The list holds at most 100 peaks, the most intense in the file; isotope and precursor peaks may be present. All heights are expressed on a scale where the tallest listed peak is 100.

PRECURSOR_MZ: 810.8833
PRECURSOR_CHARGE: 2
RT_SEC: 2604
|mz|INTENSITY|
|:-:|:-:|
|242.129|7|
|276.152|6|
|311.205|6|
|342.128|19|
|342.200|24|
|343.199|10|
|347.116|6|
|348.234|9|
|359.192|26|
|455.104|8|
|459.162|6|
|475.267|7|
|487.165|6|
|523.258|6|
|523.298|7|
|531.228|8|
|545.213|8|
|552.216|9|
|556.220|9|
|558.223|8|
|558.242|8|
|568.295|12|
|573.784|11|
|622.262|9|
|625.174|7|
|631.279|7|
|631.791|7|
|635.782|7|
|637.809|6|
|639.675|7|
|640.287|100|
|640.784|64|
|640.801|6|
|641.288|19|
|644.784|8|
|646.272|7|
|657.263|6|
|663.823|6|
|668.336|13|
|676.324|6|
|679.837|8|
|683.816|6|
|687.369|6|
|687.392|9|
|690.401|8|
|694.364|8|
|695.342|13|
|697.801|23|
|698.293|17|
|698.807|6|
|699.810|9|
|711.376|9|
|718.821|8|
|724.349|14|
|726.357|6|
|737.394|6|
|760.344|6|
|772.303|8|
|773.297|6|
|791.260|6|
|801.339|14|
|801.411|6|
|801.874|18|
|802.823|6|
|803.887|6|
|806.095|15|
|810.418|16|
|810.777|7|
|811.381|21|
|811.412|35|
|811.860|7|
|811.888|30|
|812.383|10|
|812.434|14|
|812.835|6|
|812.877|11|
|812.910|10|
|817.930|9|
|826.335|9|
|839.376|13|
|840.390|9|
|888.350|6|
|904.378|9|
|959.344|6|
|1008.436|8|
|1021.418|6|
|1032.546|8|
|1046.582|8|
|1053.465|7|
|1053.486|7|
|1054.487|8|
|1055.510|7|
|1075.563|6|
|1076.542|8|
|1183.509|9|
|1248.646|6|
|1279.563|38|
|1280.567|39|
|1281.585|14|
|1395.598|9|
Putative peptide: LLDPEDVDTTYPDK, 90%
Modifications: none
Calculated mass: 1619.7566 Da
Mass error: -2.8 ppm
Cleavages seen: 6 of 13
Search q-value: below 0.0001
Taxon: Homo sapiens
Precursor neutral mass: 1619.752 Da
Residues whose order the peaks leave open: P4-E5, D6-V7, T9-Y11, P12-K14
Labelled peaks: y11^2 640.29 | y11^2+i 640.78 | y11+i 1280.57 | y11 1279.56 | y3 359.19 | b3 342.20 | y12^2 697.80 | int DPE 342.13 | y11^2+2i 641.29 | precursor-H2O^2 801.87 | y6 724.35 | y7 839.38 | b5 568.30 | int PEDVD 556.22 | y9 1053.47 | y11-H2O^2 631.28

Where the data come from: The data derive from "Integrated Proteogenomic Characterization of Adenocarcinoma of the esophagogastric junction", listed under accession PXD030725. Sampled organism(s): Homo sapiens. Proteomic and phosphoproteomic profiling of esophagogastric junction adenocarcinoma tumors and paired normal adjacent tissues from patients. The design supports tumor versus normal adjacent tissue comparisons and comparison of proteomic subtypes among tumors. Experimental condition: material: esophagogastric junction tissue. The peptides result from digestion with trypsin. Analysis was carried out on autoflex.